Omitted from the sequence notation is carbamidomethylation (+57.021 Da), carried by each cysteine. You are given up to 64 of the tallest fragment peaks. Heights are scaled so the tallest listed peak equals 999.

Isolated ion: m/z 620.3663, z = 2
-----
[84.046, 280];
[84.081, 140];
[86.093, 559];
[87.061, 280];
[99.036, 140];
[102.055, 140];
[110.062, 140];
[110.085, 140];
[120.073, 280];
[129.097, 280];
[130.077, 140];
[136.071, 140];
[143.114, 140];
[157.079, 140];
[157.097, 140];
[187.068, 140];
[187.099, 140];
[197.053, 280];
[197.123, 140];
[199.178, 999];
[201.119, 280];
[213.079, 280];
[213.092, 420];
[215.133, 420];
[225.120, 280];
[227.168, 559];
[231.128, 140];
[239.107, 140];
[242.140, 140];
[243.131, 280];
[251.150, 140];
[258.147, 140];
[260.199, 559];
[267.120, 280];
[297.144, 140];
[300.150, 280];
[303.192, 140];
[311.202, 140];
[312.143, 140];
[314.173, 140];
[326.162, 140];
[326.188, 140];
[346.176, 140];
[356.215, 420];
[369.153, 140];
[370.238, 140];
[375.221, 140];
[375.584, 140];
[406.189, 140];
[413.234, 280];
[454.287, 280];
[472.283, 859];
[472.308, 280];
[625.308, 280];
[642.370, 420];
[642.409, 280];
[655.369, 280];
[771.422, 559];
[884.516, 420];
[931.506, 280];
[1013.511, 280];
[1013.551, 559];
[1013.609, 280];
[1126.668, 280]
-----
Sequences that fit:
  ILEIEGLPDIK | 0.99
PTMs: none
Intensity explained: 36%
Peak assignments: immonium K-NH3 = 84.081, immonium L/I = 86.093, immonium E = 102.055, a2 = 199.178, y2 = 260.199, b3 = 356.215, y3 = 375.221, y4 = 472.283, y6 = 642.370, b6 = 655.369, y7 = 771.422, y8 = 884.516, y9 = 1013.551

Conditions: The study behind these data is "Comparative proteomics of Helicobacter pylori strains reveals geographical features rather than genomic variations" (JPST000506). The sample: organism: Helicobacter pylori. Proteins were subjected to digestion with trypsin.